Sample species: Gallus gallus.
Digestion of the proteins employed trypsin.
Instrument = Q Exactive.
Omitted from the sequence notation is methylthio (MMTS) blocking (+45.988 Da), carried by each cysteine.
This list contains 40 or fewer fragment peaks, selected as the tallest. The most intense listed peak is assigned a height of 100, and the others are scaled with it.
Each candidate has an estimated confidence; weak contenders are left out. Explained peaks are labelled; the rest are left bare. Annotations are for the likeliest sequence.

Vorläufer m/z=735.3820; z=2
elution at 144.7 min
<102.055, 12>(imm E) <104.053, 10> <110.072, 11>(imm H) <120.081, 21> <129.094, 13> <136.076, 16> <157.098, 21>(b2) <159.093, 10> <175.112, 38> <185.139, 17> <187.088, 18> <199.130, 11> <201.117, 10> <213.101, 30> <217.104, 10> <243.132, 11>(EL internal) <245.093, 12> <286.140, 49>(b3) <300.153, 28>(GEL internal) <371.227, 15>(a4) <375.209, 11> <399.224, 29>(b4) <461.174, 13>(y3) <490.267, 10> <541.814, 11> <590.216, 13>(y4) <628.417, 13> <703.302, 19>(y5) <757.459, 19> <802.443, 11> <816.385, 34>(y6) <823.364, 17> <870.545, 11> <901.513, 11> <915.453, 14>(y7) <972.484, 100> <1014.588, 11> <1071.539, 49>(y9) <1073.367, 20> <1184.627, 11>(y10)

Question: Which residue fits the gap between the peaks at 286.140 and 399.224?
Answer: Subtraction gives 113.084, which matches the residue mass of leucine or isoleucine (L/I) (113.084).

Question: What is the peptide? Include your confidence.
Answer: VGELVGVLLEHCR
Assignment confidence: 0.99
Runners-up: none

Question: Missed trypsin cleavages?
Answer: It has none.

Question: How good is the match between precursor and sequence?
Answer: The theoretical value, m/z 735.3838, yields a relative error of -2.4 ppm.

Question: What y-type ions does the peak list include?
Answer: y3, y4, y5, y6, y7, y9 and y10.